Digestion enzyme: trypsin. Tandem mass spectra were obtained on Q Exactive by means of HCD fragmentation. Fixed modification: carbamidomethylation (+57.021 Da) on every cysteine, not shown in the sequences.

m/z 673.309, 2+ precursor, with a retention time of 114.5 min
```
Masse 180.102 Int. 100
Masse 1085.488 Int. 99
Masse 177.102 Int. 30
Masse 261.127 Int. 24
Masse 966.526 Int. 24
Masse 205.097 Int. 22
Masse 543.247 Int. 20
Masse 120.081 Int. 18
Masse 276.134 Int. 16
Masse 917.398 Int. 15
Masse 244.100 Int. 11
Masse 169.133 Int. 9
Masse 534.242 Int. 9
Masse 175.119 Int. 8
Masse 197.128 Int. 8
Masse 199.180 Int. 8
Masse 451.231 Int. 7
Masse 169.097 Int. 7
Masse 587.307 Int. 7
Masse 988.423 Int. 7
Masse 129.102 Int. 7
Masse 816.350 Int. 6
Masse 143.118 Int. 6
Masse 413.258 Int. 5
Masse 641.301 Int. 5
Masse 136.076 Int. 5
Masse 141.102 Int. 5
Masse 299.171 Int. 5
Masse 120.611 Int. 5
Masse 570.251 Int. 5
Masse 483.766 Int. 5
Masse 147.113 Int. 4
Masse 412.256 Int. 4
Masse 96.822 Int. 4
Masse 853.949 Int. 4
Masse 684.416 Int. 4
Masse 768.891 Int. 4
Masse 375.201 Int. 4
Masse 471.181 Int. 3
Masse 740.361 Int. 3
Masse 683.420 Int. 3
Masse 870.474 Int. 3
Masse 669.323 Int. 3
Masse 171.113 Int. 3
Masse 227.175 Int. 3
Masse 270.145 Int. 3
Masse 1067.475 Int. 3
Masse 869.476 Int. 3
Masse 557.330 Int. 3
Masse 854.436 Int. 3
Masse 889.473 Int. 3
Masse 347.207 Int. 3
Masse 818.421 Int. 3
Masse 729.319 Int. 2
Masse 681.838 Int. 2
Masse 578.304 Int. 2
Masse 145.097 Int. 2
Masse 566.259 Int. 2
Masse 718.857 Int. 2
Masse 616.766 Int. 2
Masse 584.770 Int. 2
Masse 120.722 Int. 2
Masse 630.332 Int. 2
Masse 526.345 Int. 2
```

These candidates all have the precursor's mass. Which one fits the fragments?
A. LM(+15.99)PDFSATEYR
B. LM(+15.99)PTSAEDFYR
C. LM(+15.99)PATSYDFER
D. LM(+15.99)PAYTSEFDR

Which one? C, LM(+15.99)PATSYDFER. b and y ions matched: 6 for A, 7 for B, 10 for C and 8 for D.

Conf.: firm
Assigned peaks:
mz,ion
120.081,imm(F)
136.076,imm(Y)
175.119,y1
197.128,b2-CH4SO
261.127,b2
270.145,int PAT
451.231,y3
534.242,y9-H2O++
543.247,y9++
566.259,y4
584.770,y10-CH4SO++
616.766,y10++
729.319,y5
816.350,y6
917.398,y7
1067.475,y9-H2O
1085.488,y9